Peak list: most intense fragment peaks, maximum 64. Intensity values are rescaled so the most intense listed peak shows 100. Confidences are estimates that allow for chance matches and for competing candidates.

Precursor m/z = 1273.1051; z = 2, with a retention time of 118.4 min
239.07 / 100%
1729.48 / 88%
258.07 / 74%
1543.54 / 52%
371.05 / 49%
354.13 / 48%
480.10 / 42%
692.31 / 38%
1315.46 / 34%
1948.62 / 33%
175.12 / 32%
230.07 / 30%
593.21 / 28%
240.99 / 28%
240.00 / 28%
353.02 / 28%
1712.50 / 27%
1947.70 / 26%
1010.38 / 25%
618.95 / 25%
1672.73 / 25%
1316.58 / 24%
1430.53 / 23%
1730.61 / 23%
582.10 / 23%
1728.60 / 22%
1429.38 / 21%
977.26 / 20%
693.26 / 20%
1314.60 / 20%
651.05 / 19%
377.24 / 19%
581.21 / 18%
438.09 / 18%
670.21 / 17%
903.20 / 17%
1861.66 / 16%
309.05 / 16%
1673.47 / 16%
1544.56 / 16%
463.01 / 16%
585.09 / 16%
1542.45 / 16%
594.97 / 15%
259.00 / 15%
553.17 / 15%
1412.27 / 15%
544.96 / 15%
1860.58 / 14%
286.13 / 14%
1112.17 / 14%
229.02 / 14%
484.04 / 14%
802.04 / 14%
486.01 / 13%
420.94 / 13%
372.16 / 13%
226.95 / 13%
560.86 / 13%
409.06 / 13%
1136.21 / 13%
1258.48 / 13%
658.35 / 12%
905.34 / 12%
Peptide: QEIIDSMGENNGFTSMVVLCTTR - secure, 99%
Modifications: none; Formula: C105H173N29O38S3; Precursor error: +11.7 ppm; Share of listed intensity explained: 35%; Bonds covered: 9 of 22; Protein: Putative major head protein (ORF122, F1D1E5); Location: 189-211; Measured neutral mass: 2544.196 Da; Order taken from the database: Q1-E2, I4-M7, G8-N11, G12-V17
Ions assigned: 175.12 y1, 377.24 y3, 480.10 y4, 593.21 y5, 692.31 y6, 1314.60 y12, 1728.60 y16, 258.07 b2, 371.05 b3, 905.34 y8-NH3, 240.99 b2-NH3, 353.02 b3-H2O, 354.13 b3-NH3, 581.21 b5-H2O, 582.10 b5-NH3, 230.07 a2, 372.16 b3 isotope, 693.26 y6 isotope

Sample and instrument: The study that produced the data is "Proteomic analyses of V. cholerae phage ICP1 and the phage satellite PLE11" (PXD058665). The study's record names Vibrio cholerae O1 biovar El Tor str. N16961 and Vibrio phage ICP1_2006_E. Experimental condition: strain: ICP1_2006_Dha_E deltaCRISPR deltacas2-3; material: purified ICP1 virions; genotype: PLE-negative host; treatment: infection with ICP1_2006_Dha_E deltaCRISPR deltacas2-3 at MOI 2.5. Cleavage enzyme: trypsin. MS2 spectra: HCD, acquired on Orbitrap Fusion Lumos. MS2 resolution: low (0.5 m/z tolerance).